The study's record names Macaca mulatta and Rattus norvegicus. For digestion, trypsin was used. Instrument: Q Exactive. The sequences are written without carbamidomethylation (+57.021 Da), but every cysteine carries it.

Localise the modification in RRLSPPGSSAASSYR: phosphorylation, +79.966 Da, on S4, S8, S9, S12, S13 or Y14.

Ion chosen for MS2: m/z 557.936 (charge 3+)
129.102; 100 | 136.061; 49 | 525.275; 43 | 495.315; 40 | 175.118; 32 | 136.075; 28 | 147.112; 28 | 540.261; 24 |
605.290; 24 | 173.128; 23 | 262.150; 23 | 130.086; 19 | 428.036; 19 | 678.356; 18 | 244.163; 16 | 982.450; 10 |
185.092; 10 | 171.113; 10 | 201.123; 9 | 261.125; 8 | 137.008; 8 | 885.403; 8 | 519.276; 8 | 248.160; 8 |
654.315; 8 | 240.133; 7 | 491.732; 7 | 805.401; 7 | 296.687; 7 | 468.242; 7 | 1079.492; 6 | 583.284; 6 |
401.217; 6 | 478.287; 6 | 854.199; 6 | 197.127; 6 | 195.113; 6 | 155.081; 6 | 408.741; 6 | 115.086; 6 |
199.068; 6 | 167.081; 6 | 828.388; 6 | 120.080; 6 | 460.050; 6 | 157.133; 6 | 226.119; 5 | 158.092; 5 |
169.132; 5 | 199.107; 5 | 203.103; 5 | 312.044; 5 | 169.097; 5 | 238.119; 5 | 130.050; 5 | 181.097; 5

The evidence from y11 2+ at 540.261, y9 at 885.403 and y10 at 982.450 fits S4 and not S8. Localization to S4 is in line with y11 2+ at 540.261, y9 at 885.403 and y10 at 982.450; localization to S9 is not. y11 2+ at 540.261, y9 at 885.403 and y10 at 982.450 can be matched with the modification on S4, but not with it on S12. Site = S4; peptide = RRLS(+79.97)PPGSSAASSYR.

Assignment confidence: 0.99
What each peak is:
m/z 175.12: y1 +R
m/z 583.28: y5
m/z 654.32: y6 +A
m/z 828.39: y8 +SS
m/z 885.40: y9 +G
m/z 982.45: y10 +P
m/z 491.73: y10 2+
m/z 1079.49: y11 +P
m/z 540.26: y11 2+
m/z 158.09: y1-NH3
m/z 495.32: b4-H3PO4
m/z 248.16: b4-H3PO4 2+
m/z 296.69: b5-H3PO4 2+
m/z 525.28: p-H3PO4 3+
m/z 136.08: immonium Y